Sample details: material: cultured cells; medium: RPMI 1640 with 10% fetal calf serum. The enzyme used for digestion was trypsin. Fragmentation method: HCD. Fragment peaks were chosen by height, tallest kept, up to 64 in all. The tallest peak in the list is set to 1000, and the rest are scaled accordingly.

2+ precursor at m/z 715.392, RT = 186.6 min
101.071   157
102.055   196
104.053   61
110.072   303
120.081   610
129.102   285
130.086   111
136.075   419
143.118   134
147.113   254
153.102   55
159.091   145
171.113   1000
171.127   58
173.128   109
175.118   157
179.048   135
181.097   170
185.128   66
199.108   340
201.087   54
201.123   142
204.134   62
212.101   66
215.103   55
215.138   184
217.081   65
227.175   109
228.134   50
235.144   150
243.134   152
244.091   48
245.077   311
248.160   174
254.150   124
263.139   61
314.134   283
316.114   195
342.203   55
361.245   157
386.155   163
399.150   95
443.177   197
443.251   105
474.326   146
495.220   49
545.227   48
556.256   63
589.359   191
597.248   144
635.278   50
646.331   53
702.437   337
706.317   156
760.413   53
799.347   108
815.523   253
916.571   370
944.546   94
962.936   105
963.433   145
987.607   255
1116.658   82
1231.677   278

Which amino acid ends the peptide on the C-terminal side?
K, lysine.

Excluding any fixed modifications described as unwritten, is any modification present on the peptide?
Yes. Modification(s): acetylation on the N-terminus.

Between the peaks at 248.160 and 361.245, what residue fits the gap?
It works out to 113.085, which fits leucine or isoleucine (L/I) (residue mass 113.084).

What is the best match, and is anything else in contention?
{"[Acetyl]-GVDEATIIDILTK": 0.99}

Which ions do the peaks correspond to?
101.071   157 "?"
102.055   196 "immonium E"
104.053   61 "?"
110.072   303 "?"
120.081   610 "?"
129.102   285 "y_1-H2O"
130.086   111 "y_1-NH3"
136.075   419 "?"
143.118   134 "?"
147.113   254 "y_1"
153.102   55 "?"
159.091   145 "?"
171.113   1000 "a_2"
171.127   58 "?"
173.128   109 "?"
175.118   157 "?"
179.048   135 "?"
181.097   170 "b_2-H2O"
185.128   66 "?"
199.108   340 "b_2"
201.087   54 "int EA"
201.123   142 "?"
204.134   62 "?"
212.101   66 "?"
215.103   55 "int VD"
215.138   184 "int TI"
217.081   65 "int DE-CO"
227.175   109 "int II"
228.134   50 "?"
235.144   150 "?"
243.134   152 "?"
244.091   48 "?"
245.077   311 "int DE"
248.160   174 "y_2"
254.150   124 "?"
263.139   61 "?"
314.134   283 "b_3"
316.114   195 "int DEA"
342.203   55 "int IID"
361.245   157 "y_3"
386.155   163 "?"
399.150   95 "?"
443.177   197 "b_4"
443.251   105 "int TIID"
474.326   146 "y_4"
495.220   49 "?"
545.227   48 "?"
556.256   63 "?"
589.359   191 "y_5"
597.248   144 "b_6-H2O"
635.278   50 "?"
646.331   53 "?"
702.437   337 "y_6"
706.317   156 "?"
760.413   53 "?"
799.347   108 "?"
815.523   253 "y_7"
916.571   370 "y_8"
944.546   94 "?"
962.936   105 "?"
963.433   145 "?"
987.607   255 "y_9"
1116.658   82 "y_10"
1231.677   278 "y_11"